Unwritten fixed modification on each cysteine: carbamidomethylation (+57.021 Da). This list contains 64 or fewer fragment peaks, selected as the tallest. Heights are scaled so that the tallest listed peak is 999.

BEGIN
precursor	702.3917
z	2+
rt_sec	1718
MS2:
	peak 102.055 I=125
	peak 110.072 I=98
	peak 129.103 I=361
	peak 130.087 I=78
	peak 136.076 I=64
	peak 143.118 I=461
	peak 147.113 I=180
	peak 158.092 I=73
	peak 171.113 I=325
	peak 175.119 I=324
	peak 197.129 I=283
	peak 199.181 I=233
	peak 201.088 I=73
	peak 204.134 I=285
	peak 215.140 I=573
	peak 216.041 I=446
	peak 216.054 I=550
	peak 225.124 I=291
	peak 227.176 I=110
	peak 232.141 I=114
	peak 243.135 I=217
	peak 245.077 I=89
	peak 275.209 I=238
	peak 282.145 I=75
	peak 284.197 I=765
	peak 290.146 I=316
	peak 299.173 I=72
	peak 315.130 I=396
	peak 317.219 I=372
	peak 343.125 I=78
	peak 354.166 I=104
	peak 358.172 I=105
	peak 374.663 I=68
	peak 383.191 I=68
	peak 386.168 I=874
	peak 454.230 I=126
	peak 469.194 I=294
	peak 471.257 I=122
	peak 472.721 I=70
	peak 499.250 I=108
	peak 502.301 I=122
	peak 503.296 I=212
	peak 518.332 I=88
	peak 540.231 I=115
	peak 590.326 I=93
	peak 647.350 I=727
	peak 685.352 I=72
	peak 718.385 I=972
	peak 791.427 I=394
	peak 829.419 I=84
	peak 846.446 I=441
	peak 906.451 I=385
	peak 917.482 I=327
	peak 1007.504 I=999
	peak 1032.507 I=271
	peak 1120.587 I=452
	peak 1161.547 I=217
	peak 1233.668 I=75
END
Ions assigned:
y1 +K: 147.113
y2 +K: 275.209
y4 +KD: 518.332
y7 +GSE: 791.427
y8 +D: 906.451
y9 +T: 1007.504
y10 +L: 1120.587
y11 +L: 1233.668
b2 +GI: 171.113
b3 +L: 284.197
y1-H2O: 129.103
y1-NH3: 130.087
a2: 143.118
immonium E: 102.055
Interpretation: GILLTDGSEKDKK
Reliability: confident, 99%
Mass error: +1.5 ppm; Order not shown by the fragments: G1-I2, G7-E9, K10-D11

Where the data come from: Protein cleavage by trypsin. The fragmentation method was HCD.